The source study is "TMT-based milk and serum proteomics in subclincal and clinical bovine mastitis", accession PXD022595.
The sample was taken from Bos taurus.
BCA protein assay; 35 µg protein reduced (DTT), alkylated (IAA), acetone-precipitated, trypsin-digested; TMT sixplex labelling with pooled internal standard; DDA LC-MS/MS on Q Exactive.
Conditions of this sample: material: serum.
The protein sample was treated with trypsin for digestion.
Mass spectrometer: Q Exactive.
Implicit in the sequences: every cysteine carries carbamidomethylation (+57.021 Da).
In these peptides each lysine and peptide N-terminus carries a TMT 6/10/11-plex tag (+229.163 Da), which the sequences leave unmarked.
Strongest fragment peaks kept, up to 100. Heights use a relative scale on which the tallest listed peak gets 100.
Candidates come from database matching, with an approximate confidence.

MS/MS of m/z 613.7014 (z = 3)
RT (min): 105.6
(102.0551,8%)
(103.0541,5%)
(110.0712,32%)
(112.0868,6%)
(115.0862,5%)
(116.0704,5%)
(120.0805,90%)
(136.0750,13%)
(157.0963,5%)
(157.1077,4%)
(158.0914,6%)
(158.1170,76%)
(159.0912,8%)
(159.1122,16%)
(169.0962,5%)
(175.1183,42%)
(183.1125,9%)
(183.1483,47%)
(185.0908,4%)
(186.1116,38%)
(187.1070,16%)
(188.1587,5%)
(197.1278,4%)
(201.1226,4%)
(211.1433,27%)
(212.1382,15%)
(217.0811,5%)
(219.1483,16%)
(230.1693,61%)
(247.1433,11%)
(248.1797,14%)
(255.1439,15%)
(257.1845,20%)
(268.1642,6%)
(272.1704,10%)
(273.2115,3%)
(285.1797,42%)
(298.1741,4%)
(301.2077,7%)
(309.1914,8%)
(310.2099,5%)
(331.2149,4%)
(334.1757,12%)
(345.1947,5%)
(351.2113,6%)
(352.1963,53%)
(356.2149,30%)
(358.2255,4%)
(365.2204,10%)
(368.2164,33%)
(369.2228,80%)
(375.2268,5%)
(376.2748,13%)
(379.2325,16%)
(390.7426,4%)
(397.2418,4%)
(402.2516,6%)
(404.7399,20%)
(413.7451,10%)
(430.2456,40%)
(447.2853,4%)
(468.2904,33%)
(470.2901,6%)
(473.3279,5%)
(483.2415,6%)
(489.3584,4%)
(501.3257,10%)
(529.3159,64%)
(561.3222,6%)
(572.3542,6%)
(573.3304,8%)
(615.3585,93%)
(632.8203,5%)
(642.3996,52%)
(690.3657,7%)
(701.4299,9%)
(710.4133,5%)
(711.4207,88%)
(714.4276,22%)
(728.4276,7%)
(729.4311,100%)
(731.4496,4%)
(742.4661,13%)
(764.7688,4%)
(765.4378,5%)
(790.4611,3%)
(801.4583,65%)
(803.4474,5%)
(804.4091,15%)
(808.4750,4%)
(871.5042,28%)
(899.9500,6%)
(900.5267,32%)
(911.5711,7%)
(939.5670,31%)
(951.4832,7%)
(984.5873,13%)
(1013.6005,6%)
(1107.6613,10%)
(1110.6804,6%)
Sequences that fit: {"AEVLSPIVSVFVPPR": "99%"}
Formula: C84[13C]4H144N19[15N]O22 | Error: -2.4 ppm | Explained intensity: 66% | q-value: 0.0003 | Observed mass: 1838.082 Da | Order taken from the database: none
Assignments: 102.0551 (E immonium); 112.0868 (R-NH3 immonium); 120.0805 (F immonium); 157.0963 (internal SP-CO); 157.1077 (y1-H2O); 158.0914 (y1-NH3); 159.1122 (internal VS-CO); 169.0962 (internal VS-H2O); 175.1183 (y1); 183.1125 (internal LS-H2O); 183.1483 (internal PI-CO); 185.0908 (internal SP); 187.1070 (internal VS); 197.1278 (internal VP); 201.1226 (internal LS); 211.1433 (internal PI); 219.1483 (internal VF-CO); 230.1693 (whole tag); 247.1433 (internal VF); 255.1439 (y2-NH3); 272.1704 (y2); 273.2115 (a1); 298.1741 (internal LSP); 301.2077 (b1); 310.2099 (internal PIV); 334.1757 (internal SVF); 351.2113 (y3-H2O); 352.1963 (y3-NH3); 369.2228 (y3); 397.2418 (internal VLSP); 402.2516 (a2); 430.2456 (b2); 468.2904 (y4); 501.3257 (a3); 529.3159 (b3); 615.3585 (y5); 642.3996 (b4); 711.4207 (b5-H2O); 714.4276 (y6); 729.4311 (b5); 801.4583 (y7); 808.4750 (b6-H2O); 900.5267 (y8); 911.5711 (a7); 939.5670 (b7); 1013.6005 (y9); 1107.6613 (b9-H2O)